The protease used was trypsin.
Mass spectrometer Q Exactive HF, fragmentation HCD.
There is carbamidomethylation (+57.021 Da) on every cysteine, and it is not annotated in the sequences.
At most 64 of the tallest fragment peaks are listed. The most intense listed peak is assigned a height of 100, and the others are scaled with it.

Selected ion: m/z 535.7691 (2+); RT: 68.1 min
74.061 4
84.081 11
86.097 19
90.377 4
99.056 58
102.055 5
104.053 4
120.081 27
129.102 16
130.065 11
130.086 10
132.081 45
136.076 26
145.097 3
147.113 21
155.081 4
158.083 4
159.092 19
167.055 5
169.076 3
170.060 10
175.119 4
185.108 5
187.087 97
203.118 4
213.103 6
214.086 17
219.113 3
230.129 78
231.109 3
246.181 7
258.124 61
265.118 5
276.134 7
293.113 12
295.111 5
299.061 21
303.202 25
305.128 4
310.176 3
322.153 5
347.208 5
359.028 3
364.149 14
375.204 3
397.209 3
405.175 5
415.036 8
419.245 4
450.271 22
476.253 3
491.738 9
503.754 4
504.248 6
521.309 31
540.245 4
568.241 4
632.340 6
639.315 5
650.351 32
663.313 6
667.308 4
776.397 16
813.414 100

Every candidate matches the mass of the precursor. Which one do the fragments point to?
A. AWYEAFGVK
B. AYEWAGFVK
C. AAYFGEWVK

A. Matches among the b and y ions: 8 for A, 5 for B and 2 for C.

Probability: 99%
Peak identities: 147.11 y1 +K, 246.18 y2 +V, 303.20 y3 +G, 450.27 y4 +F, 521.31 y5 +A, 650.35 y6 +E, 813.41 y7 +Y, 258.12 b2 +AW, 129.10 y1-H2O, 130.09 y1-NH3, 632.34 y6-H2O, 491.74 y8-NH3(2+), 230.13 a2, 219.11 int AF, 265.12 int YE-CO, 276.13 int AFG, 293.11 int YE, 364.15 int YEA, 375.20 int AFGV, 405.18 int EAFG, 84.08 imm K-NH3, 102.06 imm E, 120.08 imm F, 136.08 imm Y, 159.09 imm W